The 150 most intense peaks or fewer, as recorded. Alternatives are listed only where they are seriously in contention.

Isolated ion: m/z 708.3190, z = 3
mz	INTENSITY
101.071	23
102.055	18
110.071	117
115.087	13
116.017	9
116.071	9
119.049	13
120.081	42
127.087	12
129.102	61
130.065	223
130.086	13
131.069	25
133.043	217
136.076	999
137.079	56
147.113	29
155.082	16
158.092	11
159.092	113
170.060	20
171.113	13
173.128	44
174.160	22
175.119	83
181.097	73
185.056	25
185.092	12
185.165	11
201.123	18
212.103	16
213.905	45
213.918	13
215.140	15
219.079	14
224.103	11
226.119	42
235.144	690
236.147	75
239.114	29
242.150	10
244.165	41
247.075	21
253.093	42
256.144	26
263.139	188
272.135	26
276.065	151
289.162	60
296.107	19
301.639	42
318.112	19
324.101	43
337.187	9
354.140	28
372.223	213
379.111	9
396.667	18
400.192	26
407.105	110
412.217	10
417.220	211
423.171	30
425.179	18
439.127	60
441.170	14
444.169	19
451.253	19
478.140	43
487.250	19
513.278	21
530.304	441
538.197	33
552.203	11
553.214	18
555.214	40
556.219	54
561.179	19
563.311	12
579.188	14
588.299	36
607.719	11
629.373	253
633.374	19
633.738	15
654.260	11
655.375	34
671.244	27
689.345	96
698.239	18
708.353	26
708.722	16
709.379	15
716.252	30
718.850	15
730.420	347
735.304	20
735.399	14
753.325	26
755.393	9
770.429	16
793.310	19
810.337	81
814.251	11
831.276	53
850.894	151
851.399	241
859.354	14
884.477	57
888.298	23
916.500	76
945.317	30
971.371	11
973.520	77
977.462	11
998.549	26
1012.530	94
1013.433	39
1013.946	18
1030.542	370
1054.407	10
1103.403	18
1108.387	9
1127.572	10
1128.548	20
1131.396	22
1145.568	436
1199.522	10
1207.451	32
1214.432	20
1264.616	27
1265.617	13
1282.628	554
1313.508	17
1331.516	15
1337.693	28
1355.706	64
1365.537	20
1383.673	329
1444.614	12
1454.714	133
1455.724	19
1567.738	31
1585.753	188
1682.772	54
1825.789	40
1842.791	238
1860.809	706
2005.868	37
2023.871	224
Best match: VYC(+57.02)DMATHDGGWTVIQNR
Confidence in the match: firm
Modified residues: carbamidomethylation on C3 | Formula: C90H135N27O29S2 | Calculated mass: 2121.9360 Da | Explained intensity: 78% | Bonds covered: 17 of 17 | Observed mass: 2121.935 Da | Order not fixed by the main ion series: none
Peak labels: 101.071 Imm-Q, 110.071 Imm-H, 133.043 Imm-C(cam), 136.076 Imm-Y, 137.079 Imm-Y isotope, 158.092 y_1-NH3, 159.092 Imm-W, 173.128 internal TV-CO, 175.119 y_1, 201.123 internal TV, 219.079 internal DM-CO, 235.144 a_2, 236.147 a_2 isotope, 239.114 internal TH, 242.150 internal IQ, 247.075 internal DM, 253.093 internal HD, 263.139 b_2, 272.135 y_2-NH3, 276.065 internal C(+57.02)D, 289.162 y_2, 296.107 internal YC(+57.02)-CO, 318.112 internal DMA, 324.101 internal YC(+57.02), 354.140 internal THD, 400.192 y_3-NH3, 407.105 internal C(+57.02)DM, 417.220 y_3, 423.171 b_3, 425.179 internal ATHD, 439.127 internal YC(+57.02)D, 478.140 internal C(+57.02)DMA, 513.278 y_4-NH3, 530.304 y_4, 538.197 b_4, 629.373 y_5, 718.850 y_13-H2O 2+, 730.420 y_6, 850.894 y_15 2+, 851.399 y_15 2+ isotope, 916.500 y_7, 973.520 y_8, 1012.530 y_9-H2O, 1030.542 y_9, 1128.548 y_10-NH3, 1145.568 y_10, 1207.451 b_11, 1264.616 y_11-H2O, 1265.617 y_11-H2O isotope, 1282.628 y_11, 1383.673 y_12, 1454.714 y_13, 1455.724 y_13 isotope, 1567.738 y_14-H2O, 1585.753 y_14, 1682.772 y_15-H2O, 1842.791 y_16-H2O, 1860.809 y_16, 2005.868 y_17-H2O, 2023.871 y_17

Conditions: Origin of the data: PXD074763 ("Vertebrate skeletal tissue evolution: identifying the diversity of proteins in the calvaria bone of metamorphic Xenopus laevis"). Sampled organism(s): Xenopus laevis. The sample: material: calvaria bone (frontoparietal); time: stage NF60 (metamorphic tadpole). The digestion used trypsin. Measurements were performed with Q Exactive HF-X as the instrument. Charge deconvolution was applied to those fragments whose charge was readable.